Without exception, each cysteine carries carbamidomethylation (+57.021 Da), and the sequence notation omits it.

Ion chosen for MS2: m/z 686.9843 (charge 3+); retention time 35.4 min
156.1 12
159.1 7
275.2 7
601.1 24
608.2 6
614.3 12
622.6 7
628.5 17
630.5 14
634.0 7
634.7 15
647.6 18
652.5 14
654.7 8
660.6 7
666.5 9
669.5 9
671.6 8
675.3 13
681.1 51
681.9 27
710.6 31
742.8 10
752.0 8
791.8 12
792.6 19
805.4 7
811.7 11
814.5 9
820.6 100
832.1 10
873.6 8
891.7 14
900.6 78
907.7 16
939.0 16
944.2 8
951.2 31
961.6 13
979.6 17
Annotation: 156.1 y1, 159.1 b2, 275.2 y2-H2O, 614.3 b11-H2O^2+, 630.5 y10^2+, 681.1 precursor-H2O^3+, 710.6 y11^2+, 791.8 y12^2+, 814.5 y6, 820.6 y13^2+, 900.6 y14^2+, 951.2 y15^2+, 961.6 y7, 979.6 y16^2+
First choice: TGTCGYCGLQFKQKHHH
Estimated confidence: almost certain
Precursor error: -0.1 ppm; Cleavages seen: 10 of 16; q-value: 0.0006; Protein: NADH dehydrogenase [ubiquinone] iron-sulfur protein 6, mitochondrial (NDUFS6, A0A6J0TWA4); Position in protein: 117-133; Measured neutral mass: 2057.931 Da

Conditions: Sample from Pogona vitticeps. Cleaved with trypsin. What were the spectra measured on? Orbitrap Fusion Lumos. Fragments were measured at unit resolution, so match them within 0.5 m/z.